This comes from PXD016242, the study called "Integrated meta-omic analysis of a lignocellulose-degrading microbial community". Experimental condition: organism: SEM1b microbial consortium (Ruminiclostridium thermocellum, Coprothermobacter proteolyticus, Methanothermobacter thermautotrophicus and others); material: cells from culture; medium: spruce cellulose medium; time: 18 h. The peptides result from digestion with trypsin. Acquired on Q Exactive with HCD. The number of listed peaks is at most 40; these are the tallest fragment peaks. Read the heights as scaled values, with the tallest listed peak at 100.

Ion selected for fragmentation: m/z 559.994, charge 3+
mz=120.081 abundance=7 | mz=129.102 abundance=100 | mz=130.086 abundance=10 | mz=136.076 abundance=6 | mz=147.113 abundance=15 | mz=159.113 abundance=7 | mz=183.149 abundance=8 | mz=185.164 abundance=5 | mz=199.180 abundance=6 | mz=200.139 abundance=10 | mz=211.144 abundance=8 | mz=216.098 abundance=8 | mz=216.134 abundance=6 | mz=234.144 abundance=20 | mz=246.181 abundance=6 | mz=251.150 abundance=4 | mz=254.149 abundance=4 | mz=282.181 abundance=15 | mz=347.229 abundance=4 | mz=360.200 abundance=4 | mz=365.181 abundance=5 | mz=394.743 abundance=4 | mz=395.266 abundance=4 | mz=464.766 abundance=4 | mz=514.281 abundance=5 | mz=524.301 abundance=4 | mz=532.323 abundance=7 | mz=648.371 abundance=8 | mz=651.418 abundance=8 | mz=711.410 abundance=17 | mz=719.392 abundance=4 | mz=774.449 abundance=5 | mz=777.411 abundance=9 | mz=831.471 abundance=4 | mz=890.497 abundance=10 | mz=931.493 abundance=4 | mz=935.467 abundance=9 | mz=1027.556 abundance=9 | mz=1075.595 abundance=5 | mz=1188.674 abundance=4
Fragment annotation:
129.10  y1-H2O
234.14  y2
711.41  y13++
147.11  y1
282.18  int. PLA
890.50  y8
130.09  y1-NH3
777.41  y7
1027.56  y9
648.37  y6
651.42  b7
120.08  b3-H2O++
532.32  int. PLALH
216.13  y2-H2O
514.28  y9++
395.27  int. PLAL
394.74  b8++
347.23  y3
Candidate sequences:
* GAKPLALHLEGPFISK 99%
Theoretical neutral mass: 1676.9614 Da | Matched intensity: 68% | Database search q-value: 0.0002 | From protein: N-acetylglucosamine-6-phosphate deacetylase (nagA2, B5Y679) | Protein's organism: Coprothermobacter proteolyticus | Neutral mass: 1676.960 Da | Order not fixed by the main ion series: G1-K3, P4-L7, G11-F13